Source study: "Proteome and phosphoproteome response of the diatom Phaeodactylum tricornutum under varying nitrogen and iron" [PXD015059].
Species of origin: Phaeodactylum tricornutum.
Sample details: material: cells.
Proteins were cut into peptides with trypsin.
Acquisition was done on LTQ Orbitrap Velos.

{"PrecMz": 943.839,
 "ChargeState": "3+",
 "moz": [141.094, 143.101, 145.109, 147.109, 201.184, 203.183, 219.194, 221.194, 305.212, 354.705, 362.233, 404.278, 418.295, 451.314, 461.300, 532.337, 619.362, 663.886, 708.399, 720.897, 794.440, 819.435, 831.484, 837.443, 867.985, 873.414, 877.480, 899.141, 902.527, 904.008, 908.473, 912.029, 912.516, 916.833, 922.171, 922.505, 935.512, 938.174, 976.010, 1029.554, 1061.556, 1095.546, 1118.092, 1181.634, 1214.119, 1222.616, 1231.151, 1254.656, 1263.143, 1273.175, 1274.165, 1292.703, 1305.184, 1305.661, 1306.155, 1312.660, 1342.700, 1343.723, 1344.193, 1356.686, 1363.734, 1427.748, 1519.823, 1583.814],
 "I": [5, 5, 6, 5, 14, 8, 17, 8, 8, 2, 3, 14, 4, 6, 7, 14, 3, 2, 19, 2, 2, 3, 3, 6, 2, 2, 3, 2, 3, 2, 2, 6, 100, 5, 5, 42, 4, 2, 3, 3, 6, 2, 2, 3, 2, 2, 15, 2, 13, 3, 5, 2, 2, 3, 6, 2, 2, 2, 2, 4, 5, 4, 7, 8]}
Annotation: y1 +K(itraq8) 451.314, y3 +PC(cam) 708.399, y3 2+ 354.705, y4 +E 837.443, y6 2+ +GK(itraq8) 663.886, y7 2+ +N 720.897, y8 2+ +F 794.440, y9 2+ +F 867.985, y11 2+ +SE 976.010, b1 +(itraq8)-V 404.278, b2 +Q 532.337, b3 +S 619.362, b7 1095.546, b13 2+ 1061.556, y4-H2O 819.435, b6-CH4SO 902.527, prec-CH4SO 3+ 922.505, prec-NH3 3+ 938.174, tag ion 305.212
Ranked matches:
1. (itraq8)-VQSM(ox)LSEFFNGK(itraq8)EPC(cam)K(itraq8) [99%]
Modifications: an iTRAQ 8-plex tag on the N-terminus, oxidation on M4, an iTRAQ 8-plex tag on K12, carbamidomethylation on C15 and an iTRAQ 8-plex tag on K16 | Chemical formula: C104[13C]21H201N30[15N]3O36S2 | Explained intensity: 31% | Protein match: Protein heat shock protein Hsp70 (HSP70A, B7FQ84) | Position in protein: 347-362 | Observed mass: 2828.495 Da